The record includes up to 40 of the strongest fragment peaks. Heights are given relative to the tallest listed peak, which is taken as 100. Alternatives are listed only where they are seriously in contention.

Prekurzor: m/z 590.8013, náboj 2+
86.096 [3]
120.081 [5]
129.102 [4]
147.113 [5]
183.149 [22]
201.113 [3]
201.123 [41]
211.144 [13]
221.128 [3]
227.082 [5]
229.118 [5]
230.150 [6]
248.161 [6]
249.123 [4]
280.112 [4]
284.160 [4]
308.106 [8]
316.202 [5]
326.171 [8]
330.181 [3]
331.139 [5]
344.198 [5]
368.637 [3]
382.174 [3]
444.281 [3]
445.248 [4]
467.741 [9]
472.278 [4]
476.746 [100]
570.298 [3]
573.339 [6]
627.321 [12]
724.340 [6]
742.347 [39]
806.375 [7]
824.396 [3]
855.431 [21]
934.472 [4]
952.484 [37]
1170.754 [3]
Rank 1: DIPLN(+0.98)GTQGHK (confidence 0.99)
Precursor mass error: -0.3 ppm | Explained intensity: 77% | Cleavages seen: 6 of 10 | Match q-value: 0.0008
Peak annotations:
147.113  y1
570.298  y5
627.321  y6
742.347  y7
855.431  y8
952.484  y9
476.746  y9^2+
229.118  b2
326.171  b3
129.102  y1-18
724.340  y7-18
934.472  y9-18
467.741  y9-18^2+
201.123  a2
183.149  IP-28 internal
211.144  IP internal
86.096  imm L/I

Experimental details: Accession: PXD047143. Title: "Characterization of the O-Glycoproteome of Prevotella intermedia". Organism: Prevotella intermedia ATCC 25611 = DSM 20706. Sample details: strain: ATCC 25611. The peptides result from digestion with trypsin. The spectra were recorded on Orbitrap Fusion Lumos.